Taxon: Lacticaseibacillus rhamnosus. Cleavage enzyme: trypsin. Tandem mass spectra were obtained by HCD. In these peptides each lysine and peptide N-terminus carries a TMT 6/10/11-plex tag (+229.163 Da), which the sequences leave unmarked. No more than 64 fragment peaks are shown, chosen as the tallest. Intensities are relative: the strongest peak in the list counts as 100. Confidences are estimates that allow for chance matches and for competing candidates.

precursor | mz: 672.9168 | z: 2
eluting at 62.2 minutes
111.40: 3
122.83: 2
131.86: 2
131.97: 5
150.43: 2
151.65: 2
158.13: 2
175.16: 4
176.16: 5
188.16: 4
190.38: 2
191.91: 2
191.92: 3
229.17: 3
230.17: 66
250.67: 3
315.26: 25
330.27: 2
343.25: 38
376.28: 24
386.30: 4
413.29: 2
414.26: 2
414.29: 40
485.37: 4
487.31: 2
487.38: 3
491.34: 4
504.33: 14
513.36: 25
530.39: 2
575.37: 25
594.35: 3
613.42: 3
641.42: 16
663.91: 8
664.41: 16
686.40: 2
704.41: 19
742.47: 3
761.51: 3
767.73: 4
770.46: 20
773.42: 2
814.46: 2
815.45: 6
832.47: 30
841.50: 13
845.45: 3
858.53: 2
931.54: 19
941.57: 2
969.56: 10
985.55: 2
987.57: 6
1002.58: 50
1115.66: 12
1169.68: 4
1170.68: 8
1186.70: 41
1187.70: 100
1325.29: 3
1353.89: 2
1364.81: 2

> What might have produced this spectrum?
IAVQEAQK, probability 0.99

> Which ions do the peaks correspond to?
230.17 is whole tag | 315.26 is a1 | 343.25 is b1 | 376.28 is y1 | 386.30 is a2 | 414.29 is b2 | 485.37 is a3 | 487.31 is y2-NH3 | 504.33 is y2 | 513.36 is b3 | 575.37 is y3 | 613.42 is a4 | 641.42 is b4 | 663.91 is parent-H2O++ | 664.41 is parent-NH3++ | 686.40 is y4-H2O | 704.41 is y4 | 742.47 is a5 | 770.46 is b5 | 814.46 is y5-H2O | 815.45 is y5-NH3 | 832.47 is y5 | 841.50 is b6 | 931.54 is y6 | 941.57 is a7 | 969.56 is b7 | 985.55 is y7-NH3 | 1002.58 is y7

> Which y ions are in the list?
y1, y2, y3, y4, y5, y6 and y7.

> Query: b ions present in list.
b1, b2, b3, b4, b5, b6 and b7.